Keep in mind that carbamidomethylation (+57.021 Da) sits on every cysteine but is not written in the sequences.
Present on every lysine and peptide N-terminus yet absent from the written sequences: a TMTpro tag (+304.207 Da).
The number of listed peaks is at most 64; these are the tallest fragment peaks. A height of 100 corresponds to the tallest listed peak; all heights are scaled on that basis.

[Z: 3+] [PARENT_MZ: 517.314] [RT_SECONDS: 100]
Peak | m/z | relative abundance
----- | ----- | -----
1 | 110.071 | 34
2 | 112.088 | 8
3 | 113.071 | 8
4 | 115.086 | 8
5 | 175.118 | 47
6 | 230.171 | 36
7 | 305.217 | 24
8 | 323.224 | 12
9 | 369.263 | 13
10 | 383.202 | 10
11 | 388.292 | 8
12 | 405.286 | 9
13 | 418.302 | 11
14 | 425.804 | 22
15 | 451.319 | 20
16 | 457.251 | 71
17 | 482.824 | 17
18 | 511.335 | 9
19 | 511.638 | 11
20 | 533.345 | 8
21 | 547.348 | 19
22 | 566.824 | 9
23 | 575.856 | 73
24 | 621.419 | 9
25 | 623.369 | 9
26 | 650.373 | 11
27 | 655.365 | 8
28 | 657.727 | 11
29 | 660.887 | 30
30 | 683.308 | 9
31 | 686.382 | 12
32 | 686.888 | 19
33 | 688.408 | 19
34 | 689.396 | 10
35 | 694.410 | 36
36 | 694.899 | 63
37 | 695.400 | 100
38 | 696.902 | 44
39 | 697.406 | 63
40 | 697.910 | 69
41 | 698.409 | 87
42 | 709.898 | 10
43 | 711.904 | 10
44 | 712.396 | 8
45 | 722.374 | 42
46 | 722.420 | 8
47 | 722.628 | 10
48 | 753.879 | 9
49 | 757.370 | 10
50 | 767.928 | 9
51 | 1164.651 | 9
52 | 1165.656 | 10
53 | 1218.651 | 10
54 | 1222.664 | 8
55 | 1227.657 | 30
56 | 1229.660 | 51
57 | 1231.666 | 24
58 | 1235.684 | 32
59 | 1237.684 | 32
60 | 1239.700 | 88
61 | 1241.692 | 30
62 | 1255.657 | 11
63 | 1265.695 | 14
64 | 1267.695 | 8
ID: LKNEGPQR, 0.95
Modifications: only the fixed ones | Elemental formula: C55[13C]14H118N16[15N]4O19 | Share of listed intensity explained: 21% | Backbone bonds with an ion: 6 of 7 | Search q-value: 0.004 | From protein: Anillin (ANLN, Q9NQW6) | Organism: Homo sapiens | Precursor neutral mass: 1548.920 Da | Residues whose order the peaks leave open: P6-Q7
Peak annotations: 112.088 is imm. R-17, 175.118 is y1, 383.202 is y3-17, 418.302 is b1, 425.804 is b2(2+), 457.251 is y4, 482.824 is b3(2+), 511.638 is p-17(3+), 547.348 is b4(2+), 566.824 is y7(2+), 575.856 is b5(2+), 683.308 is y6-17, 688.408 is b7(2+)

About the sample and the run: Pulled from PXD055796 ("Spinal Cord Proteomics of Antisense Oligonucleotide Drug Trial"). The sample is from Homo sapiens. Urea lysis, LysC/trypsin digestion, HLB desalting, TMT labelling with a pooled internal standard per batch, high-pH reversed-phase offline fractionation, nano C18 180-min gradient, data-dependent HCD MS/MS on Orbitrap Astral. The sample: run type: fraction series; material: spinal cord tissue; extract: high-pH reversed-phase peptide fraction; fraction: 06. Proteins were subjected to digestion with trypsin. Mass spectrometer Orbitrap Astral, fragmentation HCD.